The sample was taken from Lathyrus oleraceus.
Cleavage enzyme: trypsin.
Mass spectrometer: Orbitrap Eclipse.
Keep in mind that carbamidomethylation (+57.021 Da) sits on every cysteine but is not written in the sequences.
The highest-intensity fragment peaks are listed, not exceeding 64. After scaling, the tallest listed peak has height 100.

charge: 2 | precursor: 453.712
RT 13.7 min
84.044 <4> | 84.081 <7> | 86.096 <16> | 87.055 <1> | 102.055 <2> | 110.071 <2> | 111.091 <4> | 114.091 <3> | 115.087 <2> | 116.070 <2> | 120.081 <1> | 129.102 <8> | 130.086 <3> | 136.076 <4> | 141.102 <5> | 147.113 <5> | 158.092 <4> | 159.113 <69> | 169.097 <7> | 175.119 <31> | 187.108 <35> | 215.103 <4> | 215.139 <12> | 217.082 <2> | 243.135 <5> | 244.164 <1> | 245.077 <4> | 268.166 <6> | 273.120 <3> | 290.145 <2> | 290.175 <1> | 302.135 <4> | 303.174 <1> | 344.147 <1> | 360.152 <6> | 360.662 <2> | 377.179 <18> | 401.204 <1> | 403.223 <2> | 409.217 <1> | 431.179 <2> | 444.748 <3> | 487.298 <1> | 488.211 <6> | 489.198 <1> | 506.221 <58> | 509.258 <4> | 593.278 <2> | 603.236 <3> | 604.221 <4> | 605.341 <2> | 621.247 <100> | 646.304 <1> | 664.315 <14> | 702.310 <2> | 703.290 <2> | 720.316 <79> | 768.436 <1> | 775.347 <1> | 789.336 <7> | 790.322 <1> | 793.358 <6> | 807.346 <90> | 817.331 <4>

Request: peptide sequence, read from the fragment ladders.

The precursor at m/z 453.712, charge 2+, has a neutral mass of 905.409 Da.

y series, read from the C-terminus, beginning at water plus a proton (19.018):
y1 175.119: +156.101 = R
y2 290.145: +115.026 = D
y3 377.179: +87.034 = S
y4 506.221: +129.042 = E
y5 621.247: +115.026 = D
y6 720.316: +99.069 = V
y7 807.346: +87.030 = S
The gap from the last y ion to the whole peptide (MH+) is 99.07, which corresponds to V

Stepping through the b ions from the N-terminus, beginning from a proton (1.007):
b2 187.108: +186.101 = a mass that would fit S + V
b4 401.204: +214.096 = a mass that would fit D + V

The peptide VSVDESDR is the match, with a theoretical mass of 905.409 Da.

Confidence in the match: confident
Peak labels: {"84.04": "imm(E-18)", "102.06": "imm(E)", "158.09": "y1-17", "159.11": "a2", "169.10": "b2-18", "175.12": "y1", "187.11": "b2", "215.10": "VD internal", "217.08": "ES internal", "245.08": "DE internal", "268.17": "b3-18", "273.12": "y2-17", "290.15": "y2", "302.14": "SVD internal", "344.15": "VDE internal", "360.15": "y3-17", "360.66": "y6^2+", "377.18": "y3", "401.20": "b4", "431.18": "SVDE internal", "488.21": "y4-18", "489.20": "y4-17", "506.22": "y4", "603.24": "y5-18", "604.22": "y5-17", "621.25": "y5", "702.31": "y6-18", "703.29": "y6-17", "720.32": "y6", "789.34": "y7-18", "790.32": "y7-17", "807.35": "y7"}